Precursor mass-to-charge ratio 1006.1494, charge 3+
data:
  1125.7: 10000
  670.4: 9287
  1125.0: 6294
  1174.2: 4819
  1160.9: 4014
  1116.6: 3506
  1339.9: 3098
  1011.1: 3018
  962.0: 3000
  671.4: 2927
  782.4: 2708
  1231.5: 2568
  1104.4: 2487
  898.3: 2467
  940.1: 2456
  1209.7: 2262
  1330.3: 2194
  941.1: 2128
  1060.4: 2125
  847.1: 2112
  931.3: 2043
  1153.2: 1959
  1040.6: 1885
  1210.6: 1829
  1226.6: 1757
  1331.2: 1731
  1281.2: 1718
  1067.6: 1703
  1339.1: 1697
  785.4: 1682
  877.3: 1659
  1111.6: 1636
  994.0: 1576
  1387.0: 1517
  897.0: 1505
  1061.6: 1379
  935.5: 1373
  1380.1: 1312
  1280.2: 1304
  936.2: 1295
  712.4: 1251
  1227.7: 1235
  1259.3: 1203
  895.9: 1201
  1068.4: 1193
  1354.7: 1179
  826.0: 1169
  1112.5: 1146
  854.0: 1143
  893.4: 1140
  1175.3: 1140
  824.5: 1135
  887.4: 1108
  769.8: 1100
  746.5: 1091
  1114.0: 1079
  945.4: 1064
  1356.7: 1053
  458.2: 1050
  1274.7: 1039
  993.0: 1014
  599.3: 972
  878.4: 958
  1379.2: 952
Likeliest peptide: IKEEVLS[Phospho]ESETEAHQDAAALDPDVVIK
Est. probability: 55%
Alternatives: IKEEVLSES[Phospho]ETEAHQDAAALDPDVVIK, probability 40%
The peaks do not settle the modification site.
Measured neutral mass: 3015.426 Da
What each peak is for the first candidate:
458.2	y4+
599.3	b5+
670.4	y6+
671.4	y6+ isotope
712.4	b6+
746.5	y14++
785.4	y7+
895.9	b15++
897.0	y17++
898.3	y8+
940.1	b17-H3PO4++
962.0	y18++
1011.1	b19-H3PO4++
1040.6	y10+
1111.6	y11+
1112.5	y11+ isotope
1116.6	b20++
1125.0	b21-H3PO4++
1153.2	y21++
1160.9	y22-H3PO4++
1174.2	b21++
1209.7	y22++ or y12-NH3+
1226.6	y12+
1227.7	y12+ isotope
1259.3	y23++
1274.7	y24-H3PO4++
1280.2	b23++
1330.3	b25-H3PO4++
1354.7	y13+
1379.2	b25++ or y25-H2O++
1387.0	b26-H3PO4++

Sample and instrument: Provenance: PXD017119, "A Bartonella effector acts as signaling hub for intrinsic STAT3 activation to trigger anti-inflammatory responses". organism=Mus musculus. Mouse dendritic-like JAWS II cells were induced to express GFP-fused Bartonella henselae effector BepD constructs. Phosphoproteomics was used to identify signaling changes, including STAT3 stimulation. Conditions of this sample: strain: JAWS II; extract: TiO2 phosphopeptide enrichment. Mass spectrometer used: LTQ Orbitrap Elite. Fragment masses are of low resolution, good to about 0.5 m/z.